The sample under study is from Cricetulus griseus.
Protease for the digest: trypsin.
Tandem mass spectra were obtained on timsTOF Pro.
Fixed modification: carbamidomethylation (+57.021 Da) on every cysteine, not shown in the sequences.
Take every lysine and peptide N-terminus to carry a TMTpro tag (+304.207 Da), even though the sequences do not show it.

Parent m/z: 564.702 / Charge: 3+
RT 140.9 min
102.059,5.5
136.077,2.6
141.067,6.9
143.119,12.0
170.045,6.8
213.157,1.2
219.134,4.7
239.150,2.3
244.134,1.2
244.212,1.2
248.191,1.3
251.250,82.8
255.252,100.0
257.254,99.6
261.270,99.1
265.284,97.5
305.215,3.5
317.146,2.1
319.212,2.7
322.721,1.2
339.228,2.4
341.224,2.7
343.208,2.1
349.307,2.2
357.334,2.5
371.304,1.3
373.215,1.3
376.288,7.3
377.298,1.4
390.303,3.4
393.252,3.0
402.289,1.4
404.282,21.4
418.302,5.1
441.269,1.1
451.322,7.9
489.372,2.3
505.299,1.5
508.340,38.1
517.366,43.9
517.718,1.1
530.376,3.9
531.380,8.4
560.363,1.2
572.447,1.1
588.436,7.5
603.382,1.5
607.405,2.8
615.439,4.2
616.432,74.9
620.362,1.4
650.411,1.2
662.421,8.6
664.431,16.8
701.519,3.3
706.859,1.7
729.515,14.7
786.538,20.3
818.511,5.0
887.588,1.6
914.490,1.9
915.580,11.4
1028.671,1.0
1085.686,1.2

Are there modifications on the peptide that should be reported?
No.

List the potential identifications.
VLVIGELGVGK
Reliability: very strong

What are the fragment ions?
cleaved tag (305.22); a1 (376.29); b1 (404.28); y1 (451.32); a2 (489.37); y2 (508.34); b2 (517.37); a3 (588.44); y3 (607.41); b3 (616.43); y4 (664.43); a4 (701.52); b4 (729.52); b5 (786.54); a6 (887.59); b6 (915.58); b7 (1028.67); b8 (1085.69)

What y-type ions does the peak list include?
y1, y2, y3 and y4.

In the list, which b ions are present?
b1, b2, b3, b4, b5, b6, b7 and b8.

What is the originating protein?
Ras-related protein Rab (Rab32, G3I7B3), residues 26 to 36.